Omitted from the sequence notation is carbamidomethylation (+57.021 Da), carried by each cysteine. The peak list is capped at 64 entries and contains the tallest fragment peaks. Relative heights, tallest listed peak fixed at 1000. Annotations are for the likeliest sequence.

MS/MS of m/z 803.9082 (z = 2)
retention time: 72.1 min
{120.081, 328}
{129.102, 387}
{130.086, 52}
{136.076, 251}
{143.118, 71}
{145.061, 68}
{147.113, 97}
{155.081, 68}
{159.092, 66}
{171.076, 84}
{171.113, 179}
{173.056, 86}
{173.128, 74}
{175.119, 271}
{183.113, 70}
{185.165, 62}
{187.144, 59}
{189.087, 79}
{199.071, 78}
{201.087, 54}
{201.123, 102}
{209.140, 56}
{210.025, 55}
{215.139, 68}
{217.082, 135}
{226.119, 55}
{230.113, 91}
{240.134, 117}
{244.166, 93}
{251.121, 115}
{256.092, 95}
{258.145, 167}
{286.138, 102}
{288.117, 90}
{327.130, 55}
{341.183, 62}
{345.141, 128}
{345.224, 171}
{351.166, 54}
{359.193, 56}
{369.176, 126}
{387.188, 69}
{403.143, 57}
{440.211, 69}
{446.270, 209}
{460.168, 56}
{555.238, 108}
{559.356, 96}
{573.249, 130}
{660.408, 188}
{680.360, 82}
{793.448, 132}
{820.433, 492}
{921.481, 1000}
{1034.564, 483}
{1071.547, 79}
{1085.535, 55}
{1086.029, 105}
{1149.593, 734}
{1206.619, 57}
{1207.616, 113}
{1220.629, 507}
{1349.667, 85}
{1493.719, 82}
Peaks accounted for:
143.12	a(2)
145.06	int. GS
171.11	b(2)
175.12	y(1)
187.14	int. LT-CO
189.09	int. SE-CO
199.07	int. SE-H2O
201.09	int. EA
215.14	int. LT
217.08	int. SE
240.13	b(3)-H2O
258.15	b(3)
288.12	int. SEA
345.14	int. GSEA
345.22	y(3)
359.19	a(4)
369.18	b(4)-H2O
387.19	b(4)
403.14	int. SEAN[+0.9840]
440.21	b(5)-H2O
446.27	y(4)
555.24	b(6)-H2O
559.36	y(5)
573.25	b(6)
660.41	y(6)
820.43	y(7)
921.48	y(8)
1034.56	y(9)
1149.59	y(10)
1220.63	y(11)
1349.67	y(12)
1493.72	y(14)
Possible sequences:
1. LGSEAN[+0.9840]LTCTLTGLR	secure
PTMs: deamidation on N6 | Chemical formula: C66H115N19O25S | Mass error: -0.9 ppm | Order not shown by the fragments: G13-L14

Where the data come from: Material from Homo sapiens was analysed. Sample details: material: lung tissue; clinical group: adjacent non-malignant lung tissue; method: nanoLC-MS/MS, Q Exactive Plus, data-dependent, label-free. How were the ions fragmented? By HCD.